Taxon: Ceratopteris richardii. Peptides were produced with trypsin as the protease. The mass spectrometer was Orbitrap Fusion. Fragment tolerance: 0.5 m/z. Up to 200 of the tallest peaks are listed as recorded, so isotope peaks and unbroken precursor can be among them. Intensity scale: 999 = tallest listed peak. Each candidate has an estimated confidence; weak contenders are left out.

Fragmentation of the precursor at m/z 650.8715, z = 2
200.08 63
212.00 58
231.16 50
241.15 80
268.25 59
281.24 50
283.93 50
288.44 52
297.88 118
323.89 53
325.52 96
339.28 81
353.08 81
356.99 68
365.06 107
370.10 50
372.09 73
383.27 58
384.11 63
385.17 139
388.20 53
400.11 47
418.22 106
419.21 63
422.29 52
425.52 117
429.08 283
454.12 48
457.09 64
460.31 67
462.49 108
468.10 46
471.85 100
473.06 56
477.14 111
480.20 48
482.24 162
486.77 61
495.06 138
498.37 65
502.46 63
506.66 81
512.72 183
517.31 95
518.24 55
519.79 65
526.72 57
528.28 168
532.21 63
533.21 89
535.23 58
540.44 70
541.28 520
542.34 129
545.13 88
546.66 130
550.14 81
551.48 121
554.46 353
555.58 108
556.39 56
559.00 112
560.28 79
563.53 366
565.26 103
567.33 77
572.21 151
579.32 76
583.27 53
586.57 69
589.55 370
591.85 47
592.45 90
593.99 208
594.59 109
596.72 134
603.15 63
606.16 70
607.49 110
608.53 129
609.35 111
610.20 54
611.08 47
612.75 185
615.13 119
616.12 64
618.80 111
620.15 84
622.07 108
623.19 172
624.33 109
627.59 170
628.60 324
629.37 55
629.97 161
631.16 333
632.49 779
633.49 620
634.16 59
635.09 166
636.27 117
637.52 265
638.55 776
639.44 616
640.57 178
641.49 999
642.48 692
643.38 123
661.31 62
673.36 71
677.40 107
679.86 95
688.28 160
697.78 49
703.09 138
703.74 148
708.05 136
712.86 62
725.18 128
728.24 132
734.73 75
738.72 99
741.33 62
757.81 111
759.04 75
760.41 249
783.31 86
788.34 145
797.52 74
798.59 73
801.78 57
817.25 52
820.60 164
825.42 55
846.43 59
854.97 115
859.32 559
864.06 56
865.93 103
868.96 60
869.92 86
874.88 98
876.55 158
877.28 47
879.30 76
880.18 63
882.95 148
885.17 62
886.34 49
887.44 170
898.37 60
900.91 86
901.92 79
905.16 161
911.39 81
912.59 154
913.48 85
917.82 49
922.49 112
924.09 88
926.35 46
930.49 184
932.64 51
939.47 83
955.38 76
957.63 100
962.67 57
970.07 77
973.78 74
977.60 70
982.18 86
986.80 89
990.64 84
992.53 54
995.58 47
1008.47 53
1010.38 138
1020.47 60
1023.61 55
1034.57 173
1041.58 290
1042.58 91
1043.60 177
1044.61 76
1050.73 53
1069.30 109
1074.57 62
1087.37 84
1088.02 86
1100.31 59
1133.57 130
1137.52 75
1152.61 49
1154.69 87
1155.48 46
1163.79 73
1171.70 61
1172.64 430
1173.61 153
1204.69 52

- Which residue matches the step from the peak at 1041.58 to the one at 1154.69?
  gap=113.11; residue=leucine or isoleucine (L/I); residue mass=113.08

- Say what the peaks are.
  518.24  y4
631.16  y5 +I
760.41  y6 +E
859.32  y7 +V
930.49  y8 +A
1043.60  y9 +L
1172.64  y10 +E
541.28  b5
912.59  b8 +EIE
1041.58  b9 +E
1154.69  b10 +L
241.15  b2-NH3
1023.61  b9-H2O
641.49  precursor-H2O++
542.34  b5 13C
1042.58  b9 13C
1044.61  y9 13C
1173.61  y10 13C

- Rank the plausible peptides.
  KELAVEIEELK, high

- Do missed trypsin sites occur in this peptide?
  Number missed: 1, directly after K1.

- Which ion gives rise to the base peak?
  Peak m/z 641.49 -> precursor-H2O++: the whole peptide after loss of water.

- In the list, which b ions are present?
  b5, b8, b9 and b10.

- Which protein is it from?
  Cyanobacterial aminoacyl-tRNA synthetase CAAD domain-containing protein (KP509_08G028200, A0A8T2U4G1), residues 153 to 163.